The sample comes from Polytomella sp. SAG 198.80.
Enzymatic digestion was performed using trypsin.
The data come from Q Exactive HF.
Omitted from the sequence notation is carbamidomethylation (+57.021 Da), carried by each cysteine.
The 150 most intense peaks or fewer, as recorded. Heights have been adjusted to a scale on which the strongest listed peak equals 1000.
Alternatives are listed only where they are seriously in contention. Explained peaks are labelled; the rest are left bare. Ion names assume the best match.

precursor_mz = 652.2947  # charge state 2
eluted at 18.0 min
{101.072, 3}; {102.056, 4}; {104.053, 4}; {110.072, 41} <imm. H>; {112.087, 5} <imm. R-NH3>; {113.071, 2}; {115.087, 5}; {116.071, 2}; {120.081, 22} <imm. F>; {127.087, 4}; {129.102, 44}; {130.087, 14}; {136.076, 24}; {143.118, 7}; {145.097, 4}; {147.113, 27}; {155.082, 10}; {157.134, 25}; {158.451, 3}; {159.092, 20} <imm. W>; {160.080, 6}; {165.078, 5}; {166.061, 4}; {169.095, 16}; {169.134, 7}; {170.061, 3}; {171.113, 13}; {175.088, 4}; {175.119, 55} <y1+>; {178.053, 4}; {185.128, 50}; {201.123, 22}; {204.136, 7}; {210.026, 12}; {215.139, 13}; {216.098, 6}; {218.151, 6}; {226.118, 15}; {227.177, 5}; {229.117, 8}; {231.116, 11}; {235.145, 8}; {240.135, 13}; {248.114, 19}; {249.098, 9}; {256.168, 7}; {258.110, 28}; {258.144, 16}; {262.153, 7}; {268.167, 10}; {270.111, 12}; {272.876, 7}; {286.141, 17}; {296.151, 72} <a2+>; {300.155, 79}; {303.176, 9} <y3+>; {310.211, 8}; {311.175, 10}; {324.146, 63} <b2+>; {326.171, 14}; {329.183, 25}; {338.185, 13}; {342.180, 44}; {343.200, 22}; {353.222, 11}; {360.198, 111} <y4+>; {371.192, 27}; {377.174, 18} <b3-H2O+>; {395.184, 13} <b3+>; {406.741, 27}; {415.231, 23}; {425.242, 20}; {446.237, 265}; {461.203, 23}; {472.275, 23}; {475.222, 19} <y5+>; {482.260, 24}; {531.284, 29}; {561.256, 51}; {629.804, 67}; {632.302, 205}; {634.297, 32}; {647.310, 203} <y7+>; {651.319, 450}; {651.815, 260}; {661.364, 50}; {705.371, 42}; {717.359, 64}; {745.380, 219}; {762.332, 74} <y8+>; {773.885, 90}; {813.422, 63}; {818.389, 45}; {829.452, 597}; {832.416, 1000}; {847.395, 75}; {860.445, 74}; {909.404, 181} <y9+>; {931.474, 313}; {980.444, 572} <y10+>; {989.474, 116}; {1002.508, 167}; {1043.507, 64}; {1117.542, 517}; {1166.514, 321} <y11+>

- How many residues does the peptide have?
  Its length is 12 residues.

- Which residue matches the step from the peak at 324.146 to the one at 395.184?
  It works out to 71.038, which fits alanine (A) (residue mass 71.037).

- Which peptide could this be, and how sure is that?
  HWAFDTADGAGR (99%)

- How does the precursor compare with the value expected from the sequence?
  The error is +0.5 ppm, given a calculated m/z of 652.2944.

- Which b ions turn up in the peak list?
  b2 and b3.

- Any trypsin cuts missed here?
  None.

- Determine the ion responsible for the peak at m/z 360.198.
  m/z 360.198 corresponds to y4+, i.e. the last 4 residues (GAGR), charge 1+.